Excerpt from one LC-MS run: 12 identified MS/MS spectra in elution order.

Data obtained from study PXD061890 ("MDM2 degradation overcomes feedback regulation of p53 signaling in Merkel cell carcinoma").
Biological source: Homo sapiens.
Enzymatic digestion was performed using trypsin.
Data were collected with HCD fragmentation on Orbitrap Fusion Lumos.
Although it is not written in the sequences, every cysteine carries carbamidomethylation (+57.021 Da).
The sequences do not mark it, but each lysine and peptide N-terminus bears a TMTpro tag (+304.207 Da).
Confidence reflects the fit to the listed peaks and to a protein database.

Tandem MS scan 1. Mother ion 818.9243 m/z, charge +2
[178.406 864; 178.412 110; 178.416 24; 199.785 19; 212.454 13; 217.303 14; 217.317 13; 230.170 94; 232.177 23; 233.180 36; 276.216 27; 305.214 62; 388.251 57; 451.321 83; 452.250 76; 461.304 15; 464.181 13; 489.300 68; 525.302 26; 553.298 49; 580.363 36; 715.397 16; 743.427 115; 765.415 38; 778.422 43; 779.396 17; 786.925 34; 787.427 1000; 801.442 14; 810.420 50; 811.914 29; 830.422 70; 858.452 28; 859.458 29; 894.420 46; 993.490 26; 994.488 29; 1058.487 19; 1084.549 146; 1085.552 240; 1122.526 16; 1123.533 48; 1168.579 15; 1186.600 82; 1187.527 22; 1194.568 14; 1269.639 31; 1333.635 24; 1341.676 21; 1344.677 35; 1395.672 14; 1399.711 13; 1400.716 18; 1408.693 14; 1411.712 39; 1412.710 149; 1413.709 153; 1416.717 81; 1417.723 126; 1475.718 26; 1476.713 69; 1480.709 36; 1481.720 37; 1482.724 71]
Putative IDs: {"M[Oxidation]TPEDYEK": "fairly confident, 90%"}
From protein: NmrA-like family domain-containing protein 1 (NMRAL1, Q9HBL8)
Neutral mass: 1635.834 Da
Order not shown by the fragments: P3-E4
Peak annotations:
- 305.214: intact tag
- 451.321: y1
- 452.250: b1
- 489.300: b2-CH4SO
- 525.302: a2
- 553.298: b2
- 580.363: y2
- 715.397: b4-CH4SO
- 743.427: y3
- 779.396: b4
- 786.925: precursor-CH4SO²⁺
- 830.422: b5-CH4SO
- 858.452: y4
- 859.458: y4+i
- 894.420: b5
- 993.490: b6-CH4SO
- 994.488: b6-CH4SO+i
- 1084.549: y6
- 1122.526: b7-CH4SO
- 1168.579: y7-NH3

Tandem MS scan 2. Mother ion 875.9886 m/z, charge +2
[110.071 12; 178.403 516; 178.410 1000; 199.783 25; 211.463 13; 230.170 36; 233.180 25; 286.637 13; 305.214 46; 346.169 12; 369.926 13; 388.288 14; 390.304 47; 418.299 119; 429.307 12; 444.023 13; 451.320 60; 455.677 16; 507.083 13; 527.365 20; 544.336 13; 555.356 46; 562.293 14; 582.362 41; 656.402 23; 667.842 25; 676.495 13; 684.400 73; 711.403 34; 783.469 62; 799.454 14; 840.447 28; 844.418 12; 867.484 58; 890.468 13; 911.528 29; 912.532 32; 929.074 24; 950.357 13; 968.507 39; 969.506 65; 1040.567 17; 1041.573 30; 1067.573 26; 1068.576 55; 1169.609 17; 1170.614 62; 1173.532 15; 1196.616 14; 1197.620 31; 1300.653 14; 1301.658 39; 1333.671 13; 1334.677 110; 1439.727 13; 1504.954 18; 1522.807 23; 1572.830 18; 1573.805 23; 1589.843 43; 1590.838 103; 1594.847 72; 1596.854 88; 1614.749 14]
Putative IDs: {"IHEVQEEMK": "confident, 99%"}
From protein: Ubiquitin conjugation factor E4 B (UBE4B, O95155)
Neutral mass: 1749.963 Da
Order not shown by the fragments: none
Peak annotations:
- 110.071: imm(H)
- 305.214: intact tag
- 390.304: a1
- 418.299: b1
- 451.320: y1
- 527.365: a2
- 555.356: b2
- 582.362: y2
- 656.402: a3
- 684.400: b3
- 711.403: y3
- 783.469: b4
- 840.447: y4
- 911.528: b5
- 912.532: b5+i
- 968.507: y5
- 1040.567: b6
- 1067.573: y6
- 1169.609: b7
- 1196.616: y7
- 1300.653: b8
- 1333.671: y8

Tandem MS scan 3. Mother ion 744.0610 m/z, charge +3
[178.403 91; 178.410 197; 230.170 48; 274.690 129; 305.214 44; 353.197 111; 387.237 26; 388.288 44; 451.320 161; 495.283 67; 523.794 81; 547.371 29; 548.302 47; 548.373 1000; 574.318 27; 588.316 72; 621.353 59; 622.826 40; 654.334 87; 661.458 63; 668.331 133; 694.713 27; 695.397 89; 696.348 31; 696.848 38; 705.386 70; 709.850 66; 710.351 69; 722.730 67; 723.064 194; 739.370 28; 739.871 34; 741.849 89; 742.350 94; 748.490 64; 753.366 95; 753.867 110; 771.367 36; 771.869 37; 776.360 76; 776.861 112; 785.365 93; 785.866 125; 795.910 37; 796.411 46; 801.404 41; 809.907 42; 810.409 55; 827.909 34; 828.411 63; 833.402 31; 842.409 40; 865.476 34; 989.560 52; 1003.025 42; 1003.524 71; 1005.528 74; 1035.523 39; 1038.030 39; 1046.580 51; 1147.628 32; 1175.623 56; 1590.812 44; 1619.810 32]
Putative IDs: {"REDVLEECM[Oxidation]SLPK": "confident, 99%"}
From protein: mRNA export factor GLE1 (GLE1, Q53GS7)
Neutral mass: 2229.161 Da
Order not shown by the fragments: R1-D3, V4-E6
Peak annotations:
- 274.690: y2²⁺
- 305.214: intact tag
- 353.197: b3²⁺
- 451.320: y1
- 523.794: b6²⁺
- 548.373: y2
- 588.316: b7²⁺
- 661.458: y3
- 668.331: b8²⁺
- 705.386: b3
- 722.730: precursor-CH4SO³⁺
- 741.849: b9²⁺
- 742.350: b9²⁺+i
- 748.490: y4
- 776.360: b10-H2O²⁺
- 776.861: b10-H2O²⁺+i
- 785.365: b10²⁺
- 785.866: b10²⁺+i
- 1046.580: b6
- 1147.628: a7
- 1175.623: b7

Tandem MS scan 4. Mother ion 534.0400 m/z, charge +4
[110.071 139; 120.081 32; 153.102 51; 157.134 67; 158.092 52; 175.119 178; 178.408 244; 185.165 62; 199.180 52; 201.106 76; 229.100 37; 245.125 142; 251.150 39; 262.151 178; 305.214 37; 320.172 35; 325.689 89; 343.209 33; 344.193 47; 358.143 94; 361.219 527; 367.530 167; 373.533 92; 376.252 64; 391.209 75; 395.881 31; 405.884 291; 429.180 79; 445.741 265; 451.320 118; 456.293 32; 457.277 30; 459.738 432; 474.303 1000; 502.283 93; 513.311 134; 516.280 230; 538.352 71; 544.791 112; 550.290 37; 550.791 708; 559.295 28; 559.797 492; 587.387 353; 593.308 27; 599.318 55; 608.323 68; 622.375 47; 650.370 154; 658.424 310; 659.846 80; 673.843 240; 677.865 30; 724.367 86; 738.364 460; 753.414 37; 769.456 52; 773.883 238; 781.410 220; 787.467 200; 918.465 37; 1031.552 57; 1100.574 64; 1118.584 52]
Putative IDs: {"AHHMHLSPMEAILVSR": "confident, 99%"}
From protein: Isoform 2 of MAP7 domain-containing protein 2 (MAP7D2, Q96T17-2)
Neutral mass: 2132.131 Da
Order not shown by the fragments: none
Peak annotations:
- 110.071: imm(H)
- 158.092: y1-NH3
- 175.119: y1
- 201.106: internal-PM-CO
- 229.100: internal-PM
- 245.125: y2-NH3
- 251.150: internal-HL
- 262.151: y2
- 305.214: intact tag
- 325.689: b3²⁺
- 343.209: y3-H2O
- 344.193: y3-NH3
- 358.143: internal-PME
- 361.219: y3
- 373.533: b7³⁺
- 376.252: b1
- 391.209: b4²⁺
- 405.884: b8³⁺
- 429.180: internal-PMEA
- 456.293: y4-H2O
- 457.277: y4-NH3
- 459.738: b5²⁺
- 474.303: y4
- 513.311: b2
- 516.280: b6²⁺
- 550.791: b7-H2O²⁺
- 559.797: b7²⁺
- 587.387: y5
- 599.318: b8-H2O²⁺
- 608.323: b8²⁺
- 622.375: a3
- 650.370: b3
- 658.424: y6
- 673.843: b9²⁺
- 738.364: b10²⁺
- 753.414: a4
- 769.456: y7-H2O
- 773.883: b11²⁺
- 781.410: b4
- 787.467: y7
- 918.465: b5
- 1031.552: b6
- 1100.574: b7-H2O
- 1118.584: b7

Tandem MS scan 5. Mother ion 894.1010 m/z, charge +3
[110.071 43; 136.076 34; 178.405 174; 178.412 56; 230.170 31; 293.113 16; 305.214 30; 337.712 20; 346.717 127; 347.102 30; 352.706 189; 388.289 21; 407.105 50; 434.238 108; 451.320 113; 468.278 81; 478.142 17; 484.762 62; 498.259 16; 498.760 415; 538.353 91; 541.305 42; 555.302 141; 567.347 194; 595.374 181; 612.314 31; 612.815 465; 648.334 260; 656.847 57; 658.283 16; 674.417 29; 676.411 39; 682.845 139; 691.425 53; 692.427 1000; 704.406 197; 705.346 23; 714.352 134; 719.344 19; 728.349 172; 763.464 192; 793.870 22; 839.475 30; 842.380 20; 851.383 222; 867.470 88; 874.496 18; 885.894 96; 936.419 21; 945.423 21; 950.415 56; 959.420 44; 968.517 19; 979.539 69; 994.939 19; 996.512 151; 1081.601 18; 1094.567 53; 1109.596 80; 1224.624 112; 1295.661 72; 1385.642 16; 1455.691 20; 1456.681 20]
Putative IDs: {"YVHYEIDACMDSEAPGSK": "confident, 99%"}
From protein: N(6)-adenosine-methyltransferase catalytic subunit METTL3 (METTL3, Q86U44)
Neutral mass: 2679.281 Da
Order not shown by the fragments: S12-E13
Peak annotations:
- 110.071: imm(H)
- 136.076: imm(Y)
- 293.113: internal-YE
- 305.214: intact tag
- 337.712: y4-H2O²⁺
- 346.717: y4²⁺
- 347.102: internal-DAC
- 352.706: b3²⁺
- 407.105: internal-CMD
- 434.238: b4²⁺
- 451.320: y1
- 468.278: b1
- 478.142: internal-DACM
- 498.760: b5²⁺
- 538.353: y2
- 555.302: b6²⁺
- 567.347: b2
- 595.374: y3
- 612.815: b7²⁺
- 648.334: b8²⁺
- 674.417: y4-H2O
- 676.411: a3
- 692.427: y4
- 704.406: b3
- 719.344: b9-H2O²⁺
- 728.349: b9²⁺
- 763.464: y5
- 793.870: b10²⁺
- 839.475: a4
- 842.380: b11-H2O²⁺
- 851.383: b11²⁺
- 867.470: b4
- 874.496: y6-H2O
- 885.894: b12-H2O²⁺
- 950.415: b13-H2O²⁺
- 959.420: b13²⁺
- 968.517: a5
- 979.539: y7
- 994.939: b14²⁺
- 996.512: b5
- 1081.601: a6
- 1094.567: y8
- 1109.596: b6
- 1224.624: b7
- 1295.661: b8
- 1385.642: y10
- 1455.691: b9
- 1456.681: y11

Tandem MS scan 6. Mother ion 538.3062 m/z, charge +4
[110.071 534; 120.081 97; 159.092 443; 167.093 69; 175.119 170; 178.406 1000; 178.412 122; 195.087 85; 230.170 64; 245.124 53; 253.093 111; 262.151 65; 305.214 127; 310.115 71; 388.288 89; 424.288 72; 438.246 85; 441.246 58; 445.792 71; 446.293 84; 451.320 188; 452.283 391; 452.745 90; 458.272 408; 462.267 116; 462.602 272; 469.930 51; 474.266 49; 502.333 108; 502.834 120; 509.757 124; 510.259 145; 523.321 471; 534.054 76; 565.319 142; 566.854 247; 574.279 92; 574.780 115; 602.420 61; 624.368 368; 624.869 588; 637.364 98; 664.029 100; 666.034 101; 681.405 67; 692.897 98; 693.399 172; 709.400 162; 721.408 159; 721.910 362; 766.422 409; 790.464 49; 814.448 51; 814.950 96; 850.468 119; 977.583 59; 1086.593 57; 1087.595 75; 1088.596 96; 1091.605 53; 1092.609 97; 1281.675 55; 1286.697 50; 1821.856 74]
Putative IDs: {"FAWGHDELKPVSR": "confident, 99%"}
From protein: Endoplasmic reticulum mannosyl-oligosaccharide 1,2-alpha-mannosidase (MAN1B1, Q9UKM7)
Neutral mass: 2149.196 Da
Order not shown by the fragments: P10-V11
Peak annotations:
- 110.071: imm(H)
- 120.081: imm(F)
- 159.092: imm(W)
- 167.093: internal-GH-CO
- 175.119: y1
- 195.087: internal-GH
- 245.124: y2-NH3
- 253.093: internal-HD
- 262.151: y2
- 305.214: intact tag
- 310.115: internal-GHD
- 424.288: a1
- 441.246: y4-NH3
- 445.792: y5²⁺
- 452.283: b1
- 458.272: y4
- 462.267: y9³⁺
- 502.333: y6²⁺
- 502.834: y6²⁺+i
- 509.757: b6²⁺
- 510.259: b6²⁺+i
- 523.321: b2
- 534.054: precursor-NH3⁴⁺
- 566.854: y7²⁺
- 574.279: b7²⁺
- 574.780: b7²⁺+i
- 624.368: y8²⁺
- 681.405: a3
- 692.897: y9²⁺
- 709.400: b3
- 721.408: y10²⁺
- 766.422: b4
- 790.464: internal-DELK
- 814.448: y11²⁺
- 814.950: y11²⁺+i

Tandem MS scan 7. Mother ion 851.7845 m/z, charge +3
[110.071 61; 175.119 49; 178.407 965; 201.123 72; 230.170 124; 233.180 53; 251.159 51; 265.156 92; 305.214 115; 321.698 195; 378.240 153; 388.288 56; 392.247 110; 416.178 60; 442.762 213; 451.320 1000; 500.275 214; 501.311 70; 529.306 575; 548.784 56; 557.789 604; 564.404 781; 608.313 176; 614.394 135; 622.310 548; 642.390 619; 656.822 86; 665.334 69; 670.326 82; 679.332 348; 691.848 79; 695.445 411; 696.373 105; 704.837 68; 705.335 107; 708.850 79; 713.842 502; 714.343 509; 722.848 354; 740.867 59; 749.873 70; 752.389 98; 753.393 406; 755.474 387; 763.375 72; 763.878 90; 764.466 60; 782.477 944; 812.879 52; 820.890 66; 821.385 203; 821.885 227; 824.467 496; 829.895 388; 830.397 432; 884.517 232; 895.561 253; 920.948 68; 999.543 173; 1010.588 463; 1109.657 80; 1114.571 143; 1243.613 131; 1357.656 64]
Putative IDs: {"SHILEDDENSVDISMLK": "confident, 99%"}
From protein: WD repeat and HMG-box DNA-binding protein 1 (WDHD1, O75717)
Neutral mass: 2552.332 Da
Order not shown by the fragments: none
Peak annotations:
- 110.071: imm(H)
- 201.123: internal-IS
- 265.156: b2²⁺
- 305.214: intact tag
- 321.698: b3²⁺
- 378.240: b4²⁺
- 392.247: b1
- 416.178: internal-NSVD
- 442.762: b5²⁺
- 451.320: y1
- 500.275: b6²⁺
- 501.311: a2
- 529.306: b2
- 548.784: b7-H2O²⁺
- 557.789: b7²⁺
- 564.404: y2
- 614.394: a3
- 622.310: b8²⁺
- 642.390: b3
- 670.326: b9-H2O²⁺
- 679.332: b9²⁺
- 695.445: y3
- 713.842: b10-H2O²⁺
- 714.343: b10-H2O²⁺+i
- 722.848: b10²⁺
- 755.474: b4
- 763.375: b11-H2O²⁺
- 763.878: b11-H2O²⁺+i
- 764.466: y4-H2O
- 782.477: y4
- 820.890: b12-H2O²⁺
- 821.385: b12-NH3²⁺
- 821.885: b12-NH3²⁺+i
- 829.895: b12²⁺
- 830.397: b12²⁺+i
- 884.517: b5
- 895.561: y5
- 920.948: b14-H2O²⁺
- 999.543: b6
- 1010.588: y6
- 1109.657: y7
- 1114.571: b7
- 1243.613: b8
- 1357.656: b9

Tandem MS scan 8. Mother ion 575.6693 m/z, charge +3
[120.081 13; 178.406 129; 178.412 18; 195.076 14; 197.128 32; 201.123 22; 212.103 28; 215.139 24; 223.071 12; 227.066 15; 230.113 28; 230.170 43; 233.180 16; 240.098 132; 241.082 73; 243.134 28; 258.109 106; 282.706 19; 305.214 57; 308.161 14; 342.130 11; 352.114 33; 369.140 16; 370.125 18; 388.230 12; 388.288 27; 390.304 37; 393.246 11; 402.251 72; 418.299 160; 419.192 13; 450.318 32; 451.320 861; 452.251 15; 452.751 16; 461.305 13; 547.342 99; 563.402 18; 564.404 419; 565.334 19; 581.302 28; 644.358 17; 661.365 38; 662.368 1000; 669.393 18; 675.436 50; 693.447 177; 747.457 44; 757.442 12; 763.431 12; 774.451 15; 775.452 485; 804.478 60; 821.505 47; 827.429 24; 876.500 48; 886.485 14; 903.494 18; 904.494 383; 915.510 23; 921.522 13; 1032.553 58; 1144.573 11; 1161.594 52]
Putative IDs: {"IEDLEQEIK": "confident, 99%"}
From protein: GRIP and coiled-coil domain-containing protein 2 (GCC2, Q8IWJ2)
Neutral mass: 1723.986 Da
Order not shown by the fragments: none
Peak annotations:
- 215.139: internal-LE-CO
- 230.113: internal-EQ-CO
- 240.098: internal-EQ-H2O
- 243.134: internal-LE
- 258.109: internal-EQ
- 282.706: y2²⁺
- 305.214: intact tag
- 390.304: a1
- 402.251: y4-H2O²⁺
- 418.299: b1
- 451.320: y1
- 547.342: b2
- 564.404: y2
- 644.358: b3-H2O
- 662.368: b3
- 675.436: y3-H2O
- 693.447: y3
- 747.457: a4
- 757.442: b4-H2O
- 775.452: b4
- 804.478: y4-NH3
- 821.505: y4
- 876.500: a5
- 886.485: b5-H2O
- 904.494: b5
- 1032.553: b6
- 1144.573: b7-NH3
- 1161.594: b7

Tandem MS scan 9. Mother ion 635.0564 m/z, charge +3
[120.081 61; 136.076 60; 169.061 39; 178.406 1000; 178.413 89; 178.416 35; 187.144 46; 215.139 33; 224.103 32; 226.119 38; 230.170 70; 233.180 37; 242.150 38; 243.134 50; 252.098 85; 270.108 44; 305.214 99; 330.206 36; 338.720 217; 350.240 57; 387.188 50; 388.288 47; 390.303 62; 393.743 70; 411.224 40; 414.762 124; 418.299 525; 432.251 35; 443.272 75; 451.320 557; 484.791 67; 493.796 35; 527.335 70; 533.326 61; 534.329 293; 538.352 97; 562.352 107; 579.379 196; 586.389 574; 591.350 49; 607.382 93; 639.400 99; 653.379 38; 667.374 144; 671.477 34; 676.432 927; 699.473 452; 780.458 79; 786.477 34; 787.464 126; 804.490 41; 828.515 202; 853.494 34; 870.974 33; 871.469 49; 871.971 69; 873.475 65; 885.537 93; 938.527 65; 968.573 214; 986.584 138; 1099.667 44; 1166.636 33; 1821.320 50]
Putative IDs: {"LPALEGTLQPQK": "confident, 99%"}
From protein: [F-actin]-monooxygenase MICAL3 (MICAL3, Q7RTP6)
Neutral mass: 1902.147 Da
Order not shown by the fragments: P2-A3
Peak annotations:
- 187.144: internal-TL-CO
- 215.139: internal-TL
- 226.119: internal-QP
- 242.150: internal-LQ
- 243.134: internal-LE
- 305.214: intact tag
- 330.206: y3-NH3²⁺
- 338.720: y3²⁺
- 390.303: a1
- 411.224: internal-PALE
- 418.299: b1
- 451.320: y1
- 562.352: y2-NH3
- 579.379: y2
- 586.389: b3
- 671.477: a4
- 676.432: y3
- 699.473: b4
- 786.477: y4-H2O
- 787.464: y4-NH3
- 804.490: y4
- 828.515: b5
- 885.537: b6
- 968.573: b7-H2O
- 986.584: b7
- 1099.667: b8

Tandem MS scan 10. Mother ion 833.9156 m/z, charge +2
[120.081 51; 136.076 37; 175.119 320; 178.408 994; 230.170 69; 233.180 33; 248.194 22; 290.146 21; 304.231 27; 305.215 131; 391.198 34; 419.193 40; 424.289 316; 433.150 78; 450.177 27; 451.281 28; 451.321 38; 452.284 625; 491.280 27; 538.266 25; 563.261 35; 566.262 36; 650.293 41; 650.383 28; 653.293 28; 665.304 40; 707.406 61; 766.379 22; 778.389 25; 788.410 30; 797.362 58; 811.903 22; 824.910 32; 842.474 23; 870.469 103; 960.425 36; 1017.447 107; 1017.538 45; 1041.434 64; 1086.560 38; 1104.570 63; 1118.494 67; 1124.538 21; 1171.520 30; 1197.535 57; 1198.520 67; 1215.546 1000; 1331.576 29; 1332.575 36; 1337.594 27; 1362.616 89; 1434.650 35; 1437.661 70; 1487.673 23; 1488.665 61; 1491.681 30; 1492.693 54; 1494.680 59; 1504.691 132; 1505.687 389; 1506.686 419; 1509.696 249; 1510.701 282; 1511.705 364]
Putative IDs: {"FPTGYFSICDR": "confident, 99%"}
From protein: Zinc finger CCCH domain-containing protein 7A (ZC3H7A, Q8IWR0)
Neutral mass: 1665.817 Da
Order not shown by the fragments: none
Peak annotations:
- 120.081: imm(F)
- 136.076: imm(Y)
- 175.119: y1
- 290.146: y2
- 305.215: intact tag
- 419.193: internal-PTGY
- 424.289: a1
- 433.150: y3-NH3
- 450.177: y3
- 452.284: b1
- 563.261: y4
- 566.262: internal-PTGYF
- 650.293: y5
- 650.383: b3
- 653.293: internal-PTGYFS
- 707.406: b4
- 797.362: y6
- 824.910: precursor-H2O²⁺
- 842.474: a5
- 870.469: b5
- 960.425: y7
- 1017.447: y8
- 1017.538: b6
- 1086.560: b7-H2O
- 1104.570: b7
- 1118.494: y9
- 1197.535: y10-H2O
- 1198.520: y10-NH3
- 1215.546: y10

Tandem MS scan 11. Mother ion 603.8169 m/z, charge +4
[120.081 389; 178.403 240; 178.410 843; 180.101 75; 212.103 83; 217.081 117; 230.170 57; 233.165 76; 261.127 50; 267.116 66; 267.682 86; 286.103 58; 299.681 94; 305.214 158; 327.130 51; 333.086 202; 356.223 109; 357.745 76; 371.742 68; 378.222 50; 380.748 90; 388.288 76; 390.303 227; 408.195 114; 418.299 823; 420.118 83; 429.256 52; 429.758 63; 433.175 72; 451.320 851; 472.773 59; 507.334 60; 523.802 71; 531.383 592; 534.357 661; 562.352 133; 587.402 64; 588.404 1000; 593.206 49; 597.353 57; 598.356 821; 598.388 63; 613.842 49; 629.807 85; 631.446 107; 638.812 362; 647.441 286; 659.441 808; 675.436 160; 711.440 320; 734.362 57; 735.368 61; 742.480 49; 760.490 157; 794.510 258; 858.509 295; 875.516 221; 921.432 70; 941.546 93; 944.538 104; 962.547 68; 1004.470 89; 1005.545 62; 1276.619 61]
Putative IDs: {"IIGATDSCGDLM[Oxidation]FLM[Oxidation]K": "confident, 99%"}
From protein: Chromobox protein homolog 5 (CBX5, P45973)
Neutral mass: 2411.238 Da
Order not shown by the fragments: C8-L11
Peak annotations:
- 120.081: imm(F)
- 217.081: internal-TD
- 261.127: internal-LM[Oxidation]
- 267.682: y2-CH4SO²⁺
- 299.681: y2²⁺
- 305.214: intact tag
- 333.086: internal-CGD
- 356.223: y3²⁺
- 390.303: a1
- 408.195: internal-LM[Oxidation]F
- 418.299: b1
- 420.118: internal-DSCG
- 429.758: y4²⁺
- 433.175: internal-GDLM[Oxidation]
- 451.320: y1
- 531.383: b2
- 534.357: y2-CH4SO
- 588.404: b3
- 598.356: y2
- 631.446: a4
- 647.441: y3-CH4SO
- 659.441: b4
- 711.440: y3
- 742.480: b5-H2O
- 760.490: b5
- 794.510: y4-CH4SO
- 858.509: y4
- 875.516: b6
- 941.546: y5-CH4SO
- 944.538: b7-H2O
- 962.547: b7
- 1005.545: y5
- 1276.619: b10-H2O

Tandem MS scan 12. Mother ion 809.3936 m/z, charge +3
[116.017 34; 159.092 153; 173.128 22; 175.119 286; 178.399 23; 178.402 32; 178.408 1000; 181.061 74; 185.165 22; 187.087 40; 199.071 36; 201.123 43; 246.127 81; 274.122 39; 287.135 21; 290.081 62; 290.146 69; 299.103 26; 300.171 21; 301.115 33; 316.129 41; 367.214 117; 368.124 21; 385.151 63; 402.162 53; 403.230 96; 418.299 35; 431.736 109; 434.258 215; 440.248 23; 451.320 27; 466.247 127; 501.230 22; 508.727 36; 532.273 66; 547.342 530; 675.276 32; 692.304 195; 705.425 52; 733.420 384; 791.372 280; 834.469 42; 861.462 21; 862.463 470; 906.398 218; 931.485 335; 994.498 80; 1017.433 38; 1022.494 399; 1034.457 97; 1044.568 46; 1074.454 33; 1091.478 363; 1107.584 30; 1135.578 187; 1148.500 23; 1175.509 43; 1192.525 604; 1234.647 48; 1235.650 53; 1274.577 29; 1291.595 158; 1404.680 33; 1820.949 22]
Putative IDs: {"EIWECLVTGQDVCELDR": "confident, 99%"}
From protein: Ubiquitin carboxyl-terminal hydrolase 24 (USP24, Q9UPU5)
Neutral mass: 2425.159 Da
Order not shown by the fragments: none
Peak annotations:
- 159.092: imm(W)
- 173.128: internal-VT-CO
- 175.119: y1
- 201.123: internal-VT
- 246.127: internal-CL-CO
- 274.122: internal-CL
- 287.135: internal-TGQ
- 290.081: internal-EC
- 290.146: y2
- 300.171: internal-IW
- 301.115: internal-GQD
- 316.129: internal-WE
- 402.162: internal-TGQD
- 403.230: y3
- 434.258: b1
- 508.727: y8-H2O²⁺
- 532.273: y4
- 547.342: b2
- 675.276: y5-NH3
- 692.304: y5
- 705.425: a3
- 733.420: b3
- 791.372: y6
- 834.469: a4
- 862.463: b4
- 906.398: y7
- 994.498: a5
- 1017.433: y8-NH3
- 1022.494: b5
- 1034.457: y8
- 1074.454: y9-NH3
- 1091.478: y9
- 1107.584: a6
- 1135.578: b6
- 1175.509: y10-NH3
- 1192.525: y10
- 1234.647: b7
- 1235.650: b7+i
- 1274.577: y11-NH3
- 1291.595: y11
- 1404.680: y12